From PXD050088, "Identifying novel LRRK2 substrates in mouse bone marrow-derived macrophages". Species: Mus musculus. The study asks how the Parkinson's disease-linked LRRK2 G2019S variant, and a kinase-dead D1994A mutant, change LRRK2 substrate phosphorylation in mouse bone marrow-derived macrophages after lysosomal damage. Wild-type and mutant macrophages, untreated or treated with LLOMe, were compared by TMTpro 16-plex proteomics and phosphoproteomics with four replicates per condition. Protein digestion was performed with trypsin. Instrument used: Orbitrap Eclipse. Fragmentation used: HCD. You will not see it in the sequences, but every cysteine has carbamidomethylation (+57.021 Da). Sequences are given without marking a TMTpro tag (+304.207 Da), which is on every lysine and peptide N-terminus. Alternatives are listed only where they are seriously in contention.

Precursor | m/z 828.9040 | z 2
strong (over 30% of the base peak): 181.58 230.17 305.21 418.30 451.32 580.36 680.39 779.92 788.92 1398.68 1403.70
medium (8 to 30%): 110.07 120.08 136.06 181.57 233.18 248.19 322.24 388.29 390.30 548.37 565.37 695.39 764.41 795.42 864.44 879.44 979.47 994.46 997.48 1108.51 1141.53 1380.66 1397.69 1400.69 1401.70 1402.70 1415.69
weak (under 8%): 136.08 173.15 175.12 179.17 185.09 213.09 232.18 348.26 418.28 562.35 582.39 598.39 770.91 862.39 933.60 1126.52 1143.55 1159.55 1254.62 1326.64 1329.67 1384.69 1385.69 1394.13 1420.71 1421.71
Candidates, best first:
1. LFDDS[Phospho]DEK: 99%
Modified residues: phosphorylation on S5; Calculated mass: 1655.7941 Da; Intensity explained: 47%; Bond coverage: 7 of 7; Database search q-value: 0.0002
Ion assignments: 120.08 -> imm(F) | 305.21 -> tag ion | 390.30 -> a1 | 418.30 -> b1 | 451.32 -> y1 | 562.35 -> y2-H2O | 565.37 -> b2 | 580.36 -> y2 | 680.39 -> b3 | 695.39 -> y3 | 764.41 -> y4-H3PO4 | 779.92 -> p-H3PO4^2 | 795.42 -> b4 | 862.39 -> y4 | 864.44 -> b5-H3PO4 | 879.44 -> y5-H3PO4 | 979.47 -> b6-H3PO4 | 994.46 -> y6-H3PO4 | 1108.51 -> b7-H3PO4 | 1141.53 -> y7-H3PO4